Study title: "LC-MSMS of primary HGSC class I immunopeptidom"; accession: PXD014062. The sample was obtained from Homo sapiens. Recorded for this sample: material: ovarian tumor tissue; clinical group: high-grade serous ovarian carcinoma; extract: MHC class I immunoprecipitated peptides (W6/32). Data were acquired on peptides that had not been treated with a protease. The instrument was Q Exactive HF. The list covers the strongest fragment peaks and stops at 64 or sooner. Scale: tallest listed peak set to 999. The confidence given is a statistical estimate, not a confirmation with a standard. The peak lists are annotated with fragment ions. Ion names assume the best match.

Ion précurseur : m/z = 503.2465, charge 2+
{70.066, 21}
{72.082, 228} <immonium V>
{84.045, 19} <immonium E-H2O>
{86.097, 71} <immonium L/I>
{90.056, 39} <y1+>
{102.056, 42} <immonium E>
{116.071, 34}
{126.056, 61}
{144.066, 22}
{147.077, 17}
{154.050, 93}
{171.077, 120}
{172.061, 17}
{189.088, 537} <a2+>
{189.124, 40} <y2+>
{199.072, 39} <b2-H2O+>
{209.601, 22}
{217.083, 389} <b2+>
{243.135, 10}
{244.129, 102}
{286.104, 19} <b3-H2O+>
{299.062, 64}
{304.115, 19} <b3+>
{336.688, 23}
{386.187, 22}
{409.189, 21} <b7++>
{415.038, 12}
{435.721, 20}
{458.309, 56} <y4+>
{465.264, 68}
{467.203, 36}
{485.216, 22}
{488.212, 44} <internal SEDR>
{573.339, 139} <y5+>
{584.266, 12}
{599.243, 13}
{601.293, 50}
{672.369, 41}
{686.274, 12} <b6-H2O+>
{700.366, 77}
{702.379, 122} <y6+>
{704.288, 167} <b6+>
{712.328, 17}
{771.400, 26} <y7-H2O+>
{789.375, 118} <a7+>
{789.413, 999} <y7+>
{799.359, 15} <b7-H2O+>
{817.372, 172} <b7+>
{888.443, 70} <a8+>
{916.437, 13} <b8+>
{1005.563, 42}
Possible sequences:
1) SESEDRLVA [99%]
Mods: none; Formula: C40H68N12O18; Calculated mass: 1004.4775 Da; Precursor error: +1.0 ppm; Explained intensity: 77%; Backbone bonds with an ion: 7 of 8; Protein match: Cell cycle progression protein 1 (CCPG1, Q9ULG6); Location: 188-196; Order not fixed by the main ion series: S1-E2